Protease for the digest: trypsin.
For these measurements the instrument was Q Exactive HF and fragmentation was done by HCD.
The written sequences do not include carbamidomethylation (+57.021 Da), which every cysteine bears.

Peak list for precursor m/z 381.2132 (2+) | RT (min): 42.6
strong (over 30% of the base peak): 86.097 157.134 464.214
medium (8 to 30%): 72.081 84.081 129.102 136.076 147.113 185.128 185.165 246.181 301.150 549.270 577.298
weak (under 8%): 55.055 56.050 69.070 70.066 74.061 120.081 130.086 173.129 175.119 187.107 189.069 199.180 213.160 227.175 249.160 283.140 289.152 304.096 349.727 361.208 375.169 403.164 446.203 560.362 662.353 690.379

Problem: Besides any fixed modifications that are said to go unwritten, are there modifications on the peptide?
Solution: No, none to report.

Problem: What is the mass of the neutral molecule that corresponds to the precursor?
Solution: The calculation (m/z − 1.00728) × 2 returns 760.412 Da.

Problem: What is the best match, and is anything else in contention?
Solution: VIGMDVK (99%)

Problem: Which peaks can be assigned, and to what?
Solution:
  72.081 immonium V
  84.081 immonium K-NH3
  86.097 immonium L/I
  129.102 y1-H2O
  130.086 y1-NH3
  147.113 y1
  185.165 a2
  213.160 b2
  246.181 y2
  304.096 internal GMD
  361.208 y3
  403.164 internal GMDV
  549.270 y5
  662.353 y6

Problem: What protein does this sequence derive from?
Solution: Putative lipoprotein (PBR_2761, D8DZ48), residues 222 to 228.

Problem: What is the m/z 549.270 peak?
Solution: m/z 549.270, ion y5, the last 5 residues (GMDVK), charge 1+.